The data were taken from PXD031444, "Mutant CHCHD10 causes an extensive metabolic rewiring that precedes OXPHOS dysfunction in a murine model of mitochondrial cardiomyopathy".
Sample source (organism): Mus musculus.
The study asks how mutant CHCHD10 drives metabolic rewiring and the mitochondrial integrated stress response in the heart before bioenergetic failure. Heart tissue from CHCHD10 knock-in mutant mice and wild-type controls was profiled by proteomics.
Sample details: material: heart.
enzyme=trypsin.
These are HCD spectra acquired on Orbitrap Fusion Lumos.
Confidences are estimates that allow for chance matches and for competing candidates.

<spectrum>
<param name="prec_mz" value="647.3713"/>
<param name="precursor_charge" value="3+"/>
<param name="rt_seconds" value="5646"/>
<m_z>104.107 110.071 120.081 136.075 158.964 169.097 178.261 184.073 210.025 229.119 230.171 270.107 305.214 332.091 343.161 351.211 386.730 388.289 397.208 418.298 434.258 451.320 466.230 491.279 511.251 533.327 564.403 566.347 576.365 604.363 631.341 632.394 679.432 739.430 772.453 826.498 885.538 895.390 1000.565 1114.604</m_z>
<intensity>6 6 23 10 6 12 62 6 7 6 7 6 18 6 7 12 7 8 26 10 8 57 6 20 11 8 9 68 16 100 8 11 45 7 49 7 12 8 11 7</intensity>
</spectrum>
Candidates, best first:
1. (tmtpro)-EGIPALDNFLDK(tmtpro) (99%)
Chemical formula: C76[13C]14H144N16[15N]4O26
Theoretical neutral mass: 1939.0912 Da
Bonds covered: 10 of 11
Species: Mus musculus
Precursor neutral mass: 1939.092 Da
Fragment matches:
ion	m/z
immonium F	120.081
internal-PA	169.097
internal-LD	229.119
intact tag	305.214
internal-LDN	343.161
internal-PALD	397.208
b(1)	434.258
y(1)	451.320
b(2)	491.279
internal-PALDN	511.251
y(2)	566.347
a(3)	576.365
b(3)	604.363
y(3)	679.432
b(5)	772.453
y(4)	826.498
b(6)	885.538
b(7)	1000.565
b(8)	1114.604